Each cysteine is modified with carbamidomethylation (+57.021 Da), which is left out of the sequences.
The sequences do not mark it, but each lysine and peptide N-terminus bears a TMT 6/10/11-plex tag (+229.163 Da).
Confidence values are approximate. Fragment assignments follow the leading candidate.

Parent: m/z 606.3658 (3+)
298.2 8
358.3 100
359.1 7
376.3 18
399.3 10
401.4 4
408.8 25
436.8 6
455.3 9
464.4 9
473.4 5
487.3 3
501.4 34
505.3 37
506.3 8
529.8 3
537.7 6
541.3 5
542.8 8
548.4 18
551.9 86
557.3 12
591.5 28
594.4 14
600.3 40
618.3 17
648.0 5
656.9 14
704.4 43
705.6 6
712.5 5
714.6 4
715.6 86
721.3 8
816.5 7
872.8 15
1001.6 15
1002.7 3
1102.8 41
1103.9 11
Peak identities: 358.3 y1-H2O+ or y4++, 551.9 b8++, 715.6 y4+, 704.4 b4+, 1102.8 b8+, 505.3 y2+, 501.4 b7++, 591.5 b9-H2O++, 408.8 y5++, 376.3 y1+, 548.4 y8-H2O++, 618.3 y3+, 1001.6 b7+, 872.8 b6+, 656.9 b10++, 557.3 y8++, 1103.9 b8+ isotope, 464.4 y6-H2O++, 542.8 b8-H2O++, 506.3 y2+ isotope, 721.3 b11++, 816.5 y5+, 436.8 b6++, 705.6 b4+ isotope, 541.3 b3+, 712.5 b11-H2O++, 648.0 b10-H2O++, 473.4 y6++, 487.3 y2-H2O+, 1002.7 b7+ isotope
Best hit: VVLYPAETPIEK, probability 0.99
Elemental formula: C80[13C]8H143N15[15N]2O23 | Precursor error: +0.2 ppm | Matched intensity: 87% | Bond coverage: 8 of 11 | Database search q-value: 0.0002 | Species: Paratrimastix pyriformis | Residues the ladder does not order: V1-L3, P5-A6

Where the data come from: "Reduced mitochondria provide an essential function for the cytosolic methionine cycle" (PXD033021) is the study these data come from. The sample comes from Paratrimastix pyriformis. The enzyme used for digestion was trypsin. Acquisition: CID on Orbitrap Fusion. The fragment scans are low resolution (about ±0.5 m/z).